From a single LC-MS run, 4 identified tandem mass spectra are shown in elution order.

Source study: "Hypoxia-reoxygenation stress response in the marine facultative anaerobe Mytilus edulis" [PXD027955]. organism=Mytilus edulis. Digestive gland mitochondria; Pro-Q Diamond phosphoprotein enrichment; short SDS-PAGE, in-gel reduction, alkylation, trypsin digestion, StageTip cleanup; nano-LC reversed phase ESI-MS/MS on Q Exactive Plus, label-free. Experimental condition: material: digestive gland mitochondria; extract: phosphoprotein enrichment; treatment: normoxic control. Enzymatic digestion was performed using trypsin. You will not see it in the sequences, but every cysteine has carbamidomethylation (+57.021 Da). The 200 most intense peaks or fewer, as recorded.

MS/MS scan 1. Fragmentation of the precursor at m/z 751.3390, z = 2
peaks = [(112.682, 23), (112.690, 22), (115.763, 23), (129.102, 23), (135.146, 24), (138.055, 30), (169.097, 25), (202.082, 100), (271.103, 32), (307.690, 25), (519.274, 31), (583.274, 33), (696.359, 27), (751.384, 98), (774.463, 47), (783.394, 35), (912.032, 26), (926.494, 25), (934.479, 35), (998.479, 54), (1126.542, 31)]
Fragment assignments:
ion	m/z
y5	583.274
y6 +I	696.359
y7 +S	783.394
y9 +TN	998.479
y10 +Q	1126.542
b2 +NS	202.082
y1-H2O	129.102
y5-CH4SO	519.274
y9-CH4SO	934.479
b3-H2O	271.103
Interpretation: NSSSQTNSITM[+15.9949]TSK, high, 90%
PTMs: oxidation on M11
Precursor error: -6.1 ppm
Backbone bonds with an ion: 6 of 13

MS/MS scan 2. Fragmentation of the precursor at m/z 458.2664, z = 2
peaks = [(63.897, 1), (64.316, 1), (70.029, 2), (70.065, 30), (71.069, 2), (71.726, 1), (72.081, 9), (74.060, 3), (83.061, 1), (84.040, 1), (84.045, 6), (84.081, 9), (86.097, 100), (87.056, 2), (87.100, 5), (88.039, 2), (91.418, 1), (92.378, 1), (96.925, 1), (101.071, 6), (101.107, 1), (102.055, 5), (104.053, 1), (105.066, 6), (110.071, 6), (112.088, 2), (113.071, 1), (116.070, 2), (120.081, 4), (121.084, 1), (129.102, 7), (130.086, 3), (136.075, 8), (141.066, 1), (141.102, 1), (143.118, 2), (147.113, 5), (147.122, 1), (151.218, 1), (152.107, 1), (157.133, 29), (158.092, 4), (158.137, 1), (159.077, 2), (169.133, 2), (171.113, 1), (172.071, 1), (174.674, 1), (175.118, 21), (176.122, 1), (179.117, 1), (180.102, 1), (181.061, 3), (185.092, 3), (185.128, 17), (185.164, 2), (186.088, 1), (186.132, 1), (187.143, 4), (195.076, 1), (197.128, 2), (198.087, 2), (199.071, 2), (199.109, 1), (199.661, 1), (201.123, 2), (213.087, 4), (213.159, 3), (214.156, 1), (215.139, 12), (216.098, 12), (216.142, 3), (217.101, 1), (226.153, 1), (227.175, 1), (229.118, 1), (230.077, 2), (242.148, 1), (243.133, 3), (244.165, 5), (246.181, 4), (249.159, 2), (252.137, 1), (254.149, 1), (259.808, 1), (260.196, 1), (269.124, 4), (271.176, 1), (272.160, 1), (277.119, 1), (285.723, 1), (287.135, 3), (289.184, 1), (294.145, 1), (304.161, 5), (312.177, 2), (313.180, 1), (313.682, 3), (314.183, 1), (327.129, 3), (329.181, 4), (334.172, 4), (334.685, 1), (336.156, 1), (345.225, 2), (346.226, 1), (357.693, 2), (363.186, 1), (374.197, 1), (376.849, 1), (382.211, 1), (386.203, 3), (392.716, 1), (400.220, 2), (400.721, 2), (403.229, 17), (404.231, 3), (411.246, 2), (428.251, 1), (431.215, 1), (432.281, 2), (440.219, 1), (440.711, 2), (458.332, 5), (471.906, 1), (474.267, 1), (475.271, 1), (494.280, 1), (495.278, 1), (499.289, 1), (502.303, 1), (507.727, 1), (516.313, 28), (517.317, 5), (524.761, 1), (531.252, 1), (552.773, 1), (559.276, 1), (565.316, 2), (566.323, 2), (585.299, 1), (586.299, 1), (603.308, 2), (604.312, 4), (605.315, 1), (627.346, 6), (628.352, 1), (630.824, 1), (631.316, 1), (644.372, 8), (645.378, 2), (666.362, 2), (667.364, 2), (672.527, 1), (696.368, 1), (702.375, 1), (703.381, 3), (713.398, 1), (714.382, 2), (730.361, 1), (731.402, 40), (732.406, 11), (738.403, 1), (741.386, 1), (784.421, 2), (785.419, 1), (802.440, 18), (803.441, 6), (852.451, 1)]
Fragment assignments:
ion	m/z
y1 +R	175.118
y2 +E	304.161
y3 +V	403.229
y4 +I	516.313
y5 +Q	644.372
y6 +S	731.402
y7 +A	802.440
b2 +LA	185.128
b3 +S	272.160
b4 +Q	400.220
y1-NH3	158.092
y2-NH3	287.135
y3-NH3	386.203
y4-NH3	499.289
y5-NH3	627.346
y5-H2O²⁺	313.682
y6-H2O	713.398
y6-NH3	714.382
y6-NH3²⁺	357.693
y7-H2O²⁺	392.716
b3-H2O	254.149
b4-H2O	382.211
a2	157.133
a3	244.165
int. AS-H2O	141.066
int. AS	159.077
int. IV-CO	185.164
int. SQ-H2O	198.087
int. VE-CO	201.123
int. IV	213.159
int. QI-CO	214.156
int. SQ	216.098
int. VE	229.118
int. QI	242.148
int. SQI	329.181
int. SQIV	428.251
Imm-V	72.081
Imm-E-H2O	84.045
Imm-L/I	86.097
Imm-Q	101.071
Imm-E	102.055
Imm-R-NH3	112.088
Imm-L/I M+1	87.100
a2 M+1	158.137
y1 M+1	176.122
b2 M+1	186.132
int. SQ M+1	217.101
y5-H2O²⁺ M+1	314.183
y3 M+1	404.231
y4 M+1	517.317
y5-NH3 M+1	628.352
y5 M+1	645.378
y6 M+1	732.406
y7 M+1	803.441
Interpretation: LASQIVER, very high, 99%
PTMs: none
Precursor error: -0.3 ppm
Backbone bonds with an ion: 7 of 7

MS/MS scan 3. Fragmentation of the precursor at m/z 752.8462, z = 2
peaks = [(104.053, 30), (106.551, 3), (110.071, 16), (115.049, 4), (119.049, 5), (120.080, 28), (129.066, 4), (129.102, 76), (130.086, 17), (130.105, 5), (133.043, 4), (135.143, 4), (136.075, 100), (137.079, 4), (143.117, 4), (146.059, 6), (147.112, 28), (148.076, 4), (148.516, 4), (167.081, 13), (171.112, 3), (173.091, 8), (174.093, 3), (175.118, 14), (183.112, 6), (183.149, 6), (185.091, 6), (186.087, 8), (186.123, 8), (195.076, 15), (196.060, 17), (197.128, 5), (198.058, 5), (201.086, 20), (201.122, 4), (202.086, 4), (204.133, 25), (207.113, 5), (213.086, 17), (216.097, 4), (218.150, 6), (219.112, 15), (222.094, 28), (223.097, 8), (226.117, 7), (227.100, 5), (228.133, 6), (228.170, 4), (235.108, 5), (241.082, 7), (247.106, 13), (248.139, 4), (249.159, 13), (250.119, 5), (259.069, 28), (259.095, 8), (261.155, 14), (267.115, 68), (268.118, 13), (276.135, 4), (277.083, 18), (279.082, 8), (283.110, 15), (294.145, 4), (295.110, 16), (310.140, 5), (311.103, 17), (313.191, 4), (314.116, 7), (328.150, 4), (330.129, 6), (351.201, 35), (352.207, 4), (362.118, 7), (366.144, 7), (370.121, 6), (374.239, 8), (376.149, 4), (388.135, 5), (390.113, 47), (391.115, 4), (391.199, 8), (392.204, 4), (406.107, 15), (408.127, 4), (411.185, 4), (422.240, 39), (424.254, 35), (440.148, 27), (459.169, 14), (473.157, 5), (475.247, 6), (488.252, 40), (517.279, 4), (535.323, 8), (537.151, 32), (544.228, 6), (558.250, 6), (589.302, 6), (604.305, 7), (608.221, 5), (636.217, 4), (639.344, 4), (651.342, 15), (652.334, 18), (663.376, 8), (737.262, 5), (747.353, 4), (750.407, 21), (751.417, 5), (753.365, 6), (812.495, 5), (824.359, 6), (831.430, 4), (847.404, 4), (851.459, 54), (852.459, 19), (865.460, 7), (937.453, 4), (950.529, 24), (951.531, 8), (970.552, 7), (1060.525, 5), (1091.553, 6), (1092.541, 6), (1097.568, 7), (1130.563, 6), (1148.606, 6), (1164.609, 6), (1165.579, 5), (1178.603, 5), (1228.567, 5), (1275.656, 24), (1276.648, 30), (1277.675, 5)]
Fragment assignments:
ion	m/z
y1 +K	147.112
y2 +G	204.133
y3 +F	351.201
y4 +A	422.240
y5 +I	535.323
y7 +GA	663.376
y8 +S	750.407
y9 +T	851.459
y10 +V	950.529
y11 +M[+15.9949]	1097.568
b2 +EM[+15.9949]	277.083
b3 +M	408.127
y1-H2O	129.102
y1-NH3	130.086
y2-H2O	186.123
y12-CH4SO	1164.609
b2-CH4SO	213.086
b2-H2O	259.069
b3-H2O	390.113
b4-H2O	537.151
b5-H2O	636.217
b6-H2O	737.262
int. SGA	216.097
int. AFG	276.135
Imm-M	104.053
Imm-F	120.080
y1-H2O M+1	130.105
y3 M+1	352.207
b3-H2O M+1	391.115
y8 M+1	751.417
y9 M+1	852.459
y10 M+1	951.531
Interpretation: EM[+15.9949]MM[+15.9949]VTSGAIAFGK, high, 90%; or EM[+15.9949]M[+15.9949]MVTSGAIAFGK, very low, 5%
The doubt is over which residue is modified.
PTMs: oxidation on M2 and oxidation on M4
Precursor error: +0.5 ppm
Backbone bonds with an ion: 11 of 13
Likely co-fragmented peptide: MYAEEEVKPSPETINYLNK, charge 3, m/z 752.37; its peaks: y2 261.155, b2 295.110, b3 366.144, y3 374.239, y5 651.342, y10 1178.603, y11 1275.656

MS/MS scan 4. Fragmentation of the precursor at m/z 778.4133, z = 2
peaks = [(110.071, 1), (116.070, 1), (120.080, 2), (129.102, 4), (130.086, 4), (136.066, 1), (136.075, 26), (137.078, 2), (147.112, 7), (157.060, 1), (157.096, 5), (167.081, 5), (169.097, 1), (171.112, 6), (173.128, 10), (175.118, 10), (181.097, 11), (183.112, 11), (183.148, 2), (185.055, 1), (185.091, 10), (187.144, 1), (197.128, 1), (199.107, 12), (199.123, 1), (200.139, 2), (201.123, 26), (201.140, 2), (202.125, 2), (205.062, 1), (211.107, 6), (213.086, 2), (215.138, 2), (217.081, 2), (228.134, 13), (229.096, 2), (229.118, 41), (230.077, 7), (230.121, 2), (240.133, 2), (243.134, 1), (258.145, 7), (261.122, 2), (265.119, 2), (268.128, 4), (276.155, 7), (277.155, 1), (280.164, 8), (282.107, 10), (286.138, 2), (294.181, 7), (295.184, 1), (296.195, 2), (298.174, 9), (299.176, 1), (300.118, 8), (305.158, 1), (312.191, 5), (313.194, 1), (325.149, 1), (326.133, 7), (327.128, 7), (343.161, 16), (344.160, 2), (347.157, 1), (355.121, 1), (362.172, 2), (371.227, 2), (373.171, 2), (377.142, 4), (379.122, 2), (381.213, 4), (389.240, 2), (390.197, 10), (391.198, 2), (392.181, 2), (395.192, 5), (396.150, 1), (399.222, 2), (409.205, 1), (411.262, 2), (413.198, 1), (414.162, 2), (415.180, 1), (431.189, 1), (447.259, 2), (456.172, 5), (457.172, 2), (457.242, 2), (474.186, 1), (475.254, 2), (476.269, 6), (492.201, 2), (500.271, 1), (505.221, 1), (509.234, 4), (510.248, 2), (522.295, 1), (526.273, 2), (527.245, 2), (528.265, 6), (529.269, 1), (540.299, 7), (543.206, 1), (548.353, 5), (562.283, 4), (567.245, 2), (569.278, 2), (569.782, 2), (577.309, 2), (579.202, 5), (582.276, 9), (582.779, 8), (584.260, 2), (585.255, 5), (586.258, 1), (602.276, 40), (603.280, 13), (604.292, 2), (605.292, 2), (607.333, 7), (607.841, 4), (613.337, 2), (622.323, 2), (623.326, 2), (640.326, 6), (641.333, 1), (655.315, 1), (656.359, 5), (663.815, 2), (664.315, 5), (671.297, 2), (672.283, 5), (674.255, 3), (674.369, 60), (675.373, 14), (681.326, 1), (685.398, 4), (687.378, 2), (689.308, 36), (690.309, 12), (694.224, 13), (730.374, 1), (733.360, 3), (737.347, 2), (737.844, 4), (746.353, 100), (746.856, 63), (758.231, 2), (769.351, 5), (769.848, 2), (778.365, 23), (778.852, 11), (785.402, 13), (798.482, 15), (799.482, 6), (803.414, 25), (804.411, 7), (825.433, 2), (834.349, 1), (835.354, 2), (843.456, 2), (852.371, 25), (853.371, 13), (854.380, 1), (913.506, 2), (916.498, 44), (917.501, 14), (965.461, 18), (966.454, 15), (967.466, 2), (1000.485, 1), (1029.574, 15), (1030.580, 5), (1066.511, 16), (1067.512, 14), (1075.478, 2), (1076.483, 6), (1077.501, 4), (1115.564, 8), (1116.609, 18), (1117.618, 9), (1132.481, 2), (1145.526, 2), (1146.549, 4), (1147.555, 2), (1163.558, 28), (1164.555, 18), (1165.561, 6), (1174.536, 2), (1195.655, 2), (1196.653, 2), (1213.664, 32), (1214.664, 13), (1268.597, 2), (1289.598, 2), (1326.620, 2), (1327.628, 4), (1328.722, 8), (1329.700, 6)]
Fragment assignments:
ion	m/z
y1 +K	147.112
y2 +E	276.155
y3 +I	389.240
y4 +S	476.269
y5 +T	577.309
y6 +P	674.369
y7 +E	803.414
y8 +I	916.498
y9 +I	1029.574
y10 +S	1116.609
y11 +P	1213.664
y11²⁺	607.333
b2 +LN	228.134
b3 +D	343.161
b5 +PS	527.245
b6 +I	640.326
y1-H2O	129.102
y1-NH3	130.086
y2-H2O	258.145
y3-H2O	371.227
y6-H2O	656.359
y7-H2O	785.402
y11-H2O	1195.655
b2-NH3	211.107
b3-H2O	325.149
b3-NH3	326.133
b5-H2O	509.234
b6-H2O	622.323
a2	200.139
int. PTS-H2O	268.128
int. PSI-H2O	280.164
int. DPS-H2O	282.107
int. PTS	286.138
int. PSI	298.174
int. DPS	300.118
int. NDP	327.128
int. PTSI	399.222
int. PSII	411.262
int. DPSI	413.198
int. NDPS	414.162
int. EPTS	415.180
int. PTSIE	528.265
int. PSIIE	540.299
y2 M+1	277.155
int. PSI M+1	299.176
b3 M+1	344.160
int. PTSIE M+1	529.269
y11²⁺ M+1	607.841
b6 M+1	641.333
y6 M+1	675.373
y7 M+1	804.411
y8 M+1	917.501
y9 M+1	1030.580
y10 M+1	1117.618
y11-H2O M+1	1196.653
y11 M+1	1214.664
Interpretation: LNDPSIIEPTSIEK, very high, 99%
PTMs: none
Precursor error: -1.3 ppm
Backbone bonds with an ion: 12 of 13
Likely co-fragmented peptide: VEYPTLYSPDNEK, charge 2, m/z 777.87; its peaks: b2 229.118, y3 390.197, b3 392.181, y4 505.221, y5 602.276, y6 689.308, y7 852.371, y10 1163.558, y11 1326.620